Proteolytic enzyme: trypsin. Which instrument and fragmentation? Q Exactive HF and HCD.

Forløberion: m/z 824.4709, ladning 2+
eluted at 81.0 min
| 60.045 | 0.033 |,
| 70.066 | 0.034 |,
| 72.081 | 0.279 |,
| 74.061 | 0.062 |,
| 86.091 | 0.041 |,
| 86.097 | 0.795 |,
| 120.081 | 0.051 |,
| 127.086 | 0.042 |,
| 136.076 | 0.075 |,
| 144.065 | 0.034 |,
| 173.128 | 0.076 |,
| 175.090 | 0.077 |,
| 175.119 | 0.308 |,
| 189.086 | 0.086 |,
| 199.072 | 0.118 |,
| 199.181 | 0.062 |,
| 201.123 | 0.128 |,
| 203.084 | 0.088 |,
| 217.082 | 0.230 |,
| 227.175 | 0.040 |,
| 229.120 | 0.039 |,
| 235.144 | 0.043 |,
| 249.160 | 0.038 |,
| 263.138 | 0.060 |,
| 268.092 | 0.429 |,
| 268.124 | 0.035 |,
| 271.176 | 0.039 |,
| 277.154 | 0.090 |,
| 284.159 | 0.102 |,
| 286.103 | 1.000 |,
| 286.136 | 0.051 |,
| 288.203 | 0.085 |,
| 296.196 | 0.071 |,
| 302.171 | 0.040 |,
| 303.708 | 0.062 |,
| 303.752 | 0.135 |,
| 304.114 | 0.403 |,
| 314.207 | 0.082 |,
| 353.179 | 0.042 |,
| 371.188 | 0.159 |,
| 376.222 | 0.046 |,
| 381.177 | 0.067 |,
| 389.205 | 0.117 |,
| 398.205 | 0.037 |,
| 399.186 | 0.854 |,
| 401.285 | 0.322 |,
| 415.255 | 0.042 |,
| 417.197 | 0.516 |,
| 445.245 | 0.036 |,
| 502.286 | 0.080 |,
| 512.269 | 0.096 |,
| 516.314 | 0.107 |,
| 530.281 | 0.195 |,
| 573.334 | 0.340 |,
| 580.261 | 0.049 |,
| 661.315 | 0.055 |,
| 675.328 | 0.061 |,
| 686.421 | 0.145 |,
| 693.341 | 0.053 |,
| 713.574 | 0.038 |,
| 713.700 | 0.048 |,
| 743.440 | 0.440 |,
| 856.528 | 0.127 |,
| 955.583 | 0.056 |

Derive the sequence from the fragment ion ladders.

Precursor m/z = 824.4709, charge = 2+, neutral mass = 1646.927 Da.

y series, C-terminal residue first, counted from water plus a proton (19.018):
y1 175.119: +156.101 = R
y2 288.203: +113.084 = L/I
y3 401.285: +113.082 = L/I
y4 516.314: +115.029 = D
y5 573.334: +57.020 = G
y6 686.421: +113.087 = L/I
y7 743.440: +57.019 = G
y8 856.528: +113.088 = L/I
y9 955.583: +99.055 = V
Remaining mass between the last y ion and MH+: 692.35 = a gap, left open

Beginning at a proton (1.007), read the b ions from the N-terminus:
b2 217.082: +216.075 = a gap (could be C + L/I, or D + T, or E + S, in either order)
b3 304.114: +87.032 = S
b4 417.197: +113.083 = L/I
b5 530.281: +113.084 = L/I
b6 693.341: +163.060 = Y

These singly charged ions give only part of the sequence: (216.075 Da)SLLYVLGLGDLLR. Read L as L or I.

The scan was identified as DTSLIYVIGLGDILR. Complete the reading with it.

DT weighs 216.075, for the gap of 216.075.
Calculated mass 1646.924 Da; observed 1646.927 Da.

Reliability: very high
Assignments:
286.103	b3-H2O
399.186	b4-H2O
86.097	immonium L/I
417.197	b4
743.440	y7
304.114	b3
573.334	y5
401.285	y3
175.119	y1
72.081	immonium V
217.082	b2
530.281	b5
686.421	y6
201.123	internal SL
856.528	y8
199.072	b2-H2O
389.205	a4
516.314	y4
284.159	internal TSL-H2O
512.269	b5-H2O
277.154	internal IY
189.086	a2
288.203	y2
314.207	internal SLI
502.286	a5
173.128	internal SL-CO
136.076	immonium Y
296.196	internal SLI-H2O
199.181	internal LI-CO
74.061	immonium T
675.328	b6-H2O
263.138	internal YV
955.583	y9
693.341	b6
376.222	internal IYV
235.144	internal YV-CO
415.255	internal TSLI
227.175	internal LI
302.171	internal TSL
271.176	y2-NH3
229.120	internal DI
249.160	internal IY-CO
60.045	immonium S